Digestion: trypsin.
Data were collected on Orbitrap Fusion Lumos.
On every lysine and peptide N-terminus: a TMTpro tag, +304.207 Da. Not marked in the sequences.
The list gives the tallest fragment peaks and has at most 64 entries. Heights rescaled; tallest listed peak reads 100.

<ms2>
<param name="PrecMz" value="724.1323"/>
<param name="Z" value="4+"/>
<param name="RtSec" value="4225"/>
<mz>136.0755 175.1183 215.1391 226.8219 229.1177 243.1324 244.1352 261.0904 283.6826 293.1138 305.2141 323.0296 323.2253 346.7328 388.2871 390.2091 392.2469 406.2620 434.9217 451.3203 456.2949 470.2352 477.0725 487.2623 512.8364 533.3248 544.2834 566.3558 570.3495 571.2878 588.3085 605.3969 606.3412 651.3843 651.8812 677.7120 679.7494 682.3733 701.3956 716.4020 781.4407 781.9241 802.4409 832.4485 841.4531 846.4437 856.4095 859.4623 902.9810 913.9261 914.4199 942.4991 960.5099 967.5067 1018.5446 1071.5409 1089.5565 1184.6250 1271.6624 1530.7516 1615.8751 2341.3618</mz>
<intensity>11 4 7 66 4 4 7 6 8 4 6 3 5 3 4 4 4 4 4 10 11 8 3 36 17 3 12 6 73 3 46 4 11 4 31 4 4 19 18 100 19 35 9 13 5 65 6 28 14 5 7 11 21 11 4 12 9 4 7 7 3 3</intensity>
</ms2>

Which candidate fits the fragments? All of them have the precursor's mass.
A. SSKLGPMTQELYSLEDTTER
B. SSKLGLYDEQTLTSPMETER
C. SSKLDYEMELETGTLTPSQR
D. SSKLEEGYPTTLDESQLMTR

Candidate C, SSKLDYEMELETGTLTPSQR.

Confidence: 99%
Explained peaks:
mz,ion
175.1183,y1+
390.2091,y3+
487.2623,y4+
244.1352,y4++
588.3085,y5+
701.3956,y6+
802.4409,y7+
859.4623,y8+
960.5099,y9+
1089.5565,y10+
392.2469,b1+
456.2949,b3++
512.8364,b4++
570.3495,b5++
651.8812,b6++
716.4020,b7++
781.9241,b8++
846.4437,b9++
902.9810,b10++
967.5067,b11++
470.2352,y4-NH3+
571.2878,y5-NH3+
841.4531,y8-H2O+
942.4991,y9-H2O+
1071.5409,y10-H2O+
1184.6250,y11-H2O+
215.1391,internal TL
229.1177,internal LD
243.1324,internal EL
261.0904,internal EM
293.1138,internal YE
136.0755,immonium Y
305.2141,cleaved tag